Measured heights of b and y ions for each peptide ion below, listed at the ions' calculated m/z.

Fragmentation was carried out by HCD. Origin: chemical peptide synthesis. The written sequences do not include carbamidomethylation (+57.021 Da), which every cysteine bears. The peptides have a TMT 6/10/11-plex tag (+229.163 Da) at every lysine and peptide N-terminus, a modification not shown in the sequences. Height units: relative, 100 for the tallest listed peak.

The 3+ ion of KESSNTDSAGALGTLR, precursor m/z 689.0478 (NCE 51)
(175.119, 100) "y1" | (288.203, 15) "y2" | (294.218, 13) "b1++" | (358.739, 24) "b2++" | (389.251, 5) "y3" | (402.255, 12) "b3++"
(445.771, 12) "b4++" | (446.272, 20) "y4" | (502.792, 26) "b5++" | (553.316, 11) "b6++" | (559.356, 19) "y5" | (587.428, 12) "b1"
(610.830, 91) "b7++" | (630.393, 7) "y6" | (631.820, 3) "y13++" | (654.346, 24) "b8++" | (687.415, 18) "y7" | (689.864, 7) "b9++"
(716.471, 6) "b2" | (718.375, 10) "b10++" | (758.452, 9) "y8" | (810.436, 1) "b12++" | (845.484, 27) "y9" | (890.535, 3) "b4"
(960.511, 4) "y10" | (1004.578, 4) "b5" | (1061.559, 2) "y11" | (1220.652, 3) "b7" | (1349.666, 1) "y14"

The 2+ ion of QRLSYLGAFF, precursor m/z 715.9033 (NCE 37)
(166.086, 20) "y1" | (313.155, 34) "y2" | (358.229, 4) "b1" | (384.192, 1) "y3" | (439.258, 16) "b5++" | (495.800, 22) "b6++"
(514.330, 5) "b2" | (524.311, 100) "b7++" | (559.830, 83) "b8++" | (627.414, 1) "b3" | (633.364, 27) "b9++" | (714.446, 6) "b4"
(877.509, 15) "b5" | (990.593, 9) "b6" | (1047.615, 40) "b7" | (1118.652, 48) "b8" | (1265.720, 4) "b9"

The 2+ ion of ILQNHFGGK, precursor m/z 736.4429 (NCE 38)
(343.254, 100) "b1" | (376.276, 25) "y1" | (387.727, 8) "y5++" | (433.297, 24) "y2" | (444.748, 4) "y6++" | (456.338, 56) "b2"
(490.319, 90) "y3" | (565.319, 9) "y8++" | (584.397, 52) "b3" | (637.387, 85) "y4" | (698.440, 48) "b4" | (774.446, 45) "y5"
(835.499, 35) "b5" | (888.489, 30) "y6" | (982.567, 12) "b6" | (1016.547, 15) "y7" | (1039.589, 6) "b7" | (1096.610, 6) "b8"
(1129.632, 24) "y8"

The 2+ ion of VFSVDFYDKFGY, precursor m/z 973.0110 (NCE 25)
(329.239, 78) "b1" | (476.307, 34) "b2" | (563.339, 20) "b3" | (662.407, 29) "b4" | (743.429, 100) "y4" | (777.434, 84) "b5"
(780.429, 54) "b9++" | (853.963, 72) "b10++" | (858.456, 16) "y5" | (882.474, 37) "b11++" | (924.503, 14) "b6" | (1021.519, 13) "y6"
(1087.566, 9) "b7" | (1168.588, 43) "y7" | (1202.593, 42) "b8" | (1283.615, 16) "y8" | (1382.683, 4) "y9" | (1469.715, 7) "y10"
(1616.783, 9) "y11"

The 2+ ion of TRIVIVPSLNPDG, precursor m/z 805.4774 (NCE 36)
(191.066, 4) "y2" | (288.119, 100) "y3" | (402.162, 9) "y4" | (456.316, 21) "b6++" | (487.319, 5) "b2" | (504.842, 13) "b7++"
(548.358, 40) "b8++" | (604.900, 15) "b9++" | (661.922, 30) "b10++" | (699.331, 4) "y7" | (699.471, 7) "b4" | (710.448, 4) "b11++"
(767.961, 6) "b12++" | (812.556, 19) "b5" | (911.624, 33) "b6" | (1095.709, 20) "b8" | (1208.793, 11) "b9" | (1322.836, 33) "b10"